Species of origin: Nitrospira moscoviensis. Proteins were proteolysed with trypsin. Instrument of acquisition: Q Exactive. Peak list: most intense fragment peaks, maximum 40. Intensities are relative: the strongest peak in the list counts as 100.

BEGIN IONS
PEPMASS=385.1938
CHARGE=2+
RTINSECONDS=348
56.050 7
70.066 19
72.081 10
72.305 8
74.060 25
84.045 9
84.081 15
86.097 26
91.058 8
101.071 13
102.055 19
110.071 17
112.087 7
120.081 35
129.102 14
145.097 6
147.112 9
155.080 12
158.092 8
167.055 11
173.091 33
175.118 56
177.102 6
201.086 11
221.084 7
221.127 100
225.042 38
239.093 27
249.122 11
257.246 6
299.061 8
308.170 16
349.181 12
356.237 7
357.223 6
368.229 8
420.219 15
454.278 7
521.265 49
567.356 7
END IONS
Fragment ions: 175.12 is y1+, 349.18 is y3+, 420.22 is y4+, 521.27 is y5+, 249.12 is b2+, 158.09 is y1-NH3+, 74.06 is a1+, 221.13 is a2+, 145.10 is internal TA-CO, 155.08 is internal TA-H2O, 173.09 is internal TA, 112.09 is imm R-NH3, 120.08 is imm F
Match: TFTASSR (confident, 98%)
Mods: none | Calculated monoisotopic mass: 768.3766 Da | Precursor mass error: -4.6 ppm | Bond coverage: 4 of 6 | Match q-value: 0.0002 | Protein: LCCL domain-containing protein (NITMOv2_4098, A0A0K2GHQ8) | Location: 230-236 | Protein's organism: Nitrospira moscoviensis | Order not fixed by the main ion series: T1-F2